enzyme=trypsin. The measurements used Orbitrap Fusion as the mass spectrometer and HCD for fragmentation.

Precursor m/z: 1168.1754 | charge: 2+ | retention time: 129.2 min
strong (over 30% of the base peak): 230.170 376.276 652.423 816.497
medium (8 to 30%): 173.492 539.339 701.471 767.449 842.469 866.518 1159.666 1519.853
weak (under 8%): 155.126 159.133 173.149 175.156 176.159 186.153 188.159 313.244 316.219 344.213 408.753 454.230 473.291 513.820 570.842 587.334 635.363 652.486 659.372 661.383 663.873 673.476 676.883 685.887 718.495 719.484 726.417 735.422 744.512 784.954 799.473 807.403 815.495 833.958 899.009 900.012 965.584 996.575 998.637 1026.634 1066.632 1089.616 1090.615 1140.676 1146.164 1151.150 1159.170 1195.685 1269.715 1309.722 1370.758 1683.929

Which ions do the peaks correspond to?
376.276,y1 +K[TMT6plex]
539.339,y2 +Y
652.423,y3 +L
767.449,y4 +D
866.518,y5 +V
965.584,y6 +V
1066.632,y7 +T
1195.685,y8 +E
1309.722,y9 +N
1519.853,y11 +PL
996.575,y13²⁺ +K[TMT6plex]D
344.213,b1 +[TMT6plex]-N
701.471,b2 +K[TMT6plex]
816.497,b3 +D
1026.634,b5 +PL
1140.676,b6 +N
1269.715,b7 +E
635.363,b7²⁺
1370.758,b8 +T
685.887,b8²⁺
735.422,b9²⁺ +V
784.954,b10²⁺ +V
1683.929,b11 +D
842.469,b11²⁺
899.009,b12²⁺ +L
799.473,b3-NH3
676.883,b8-H2O²⁺
726.417,b9-H2O²⁺
833.958,b11-NH3²⁺
316.219,a1
673.476,a2
998.637,a5
1159.170,p-H2O²⁺
1159.666,p-NH3²⁺
454.230,int PLNE
473.291,int K[TMT6plex]D
230.170,whole tag

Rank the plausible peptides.
[TMT6plex]-NK[TMT6plex]DPLNETVVDLYK[TMT6plex]
P(correct): 99%
Close rivals: n/a

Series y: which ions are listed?
y1, y2, y3, y4, y5, y6, y7, y8, y9, y11 and y13.

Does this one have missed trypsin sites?
Total missed: 1 (after K2).

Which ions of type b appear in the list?
b1, b2, b3, b5, b6, b7, b8, b9, b10, b11 and b12.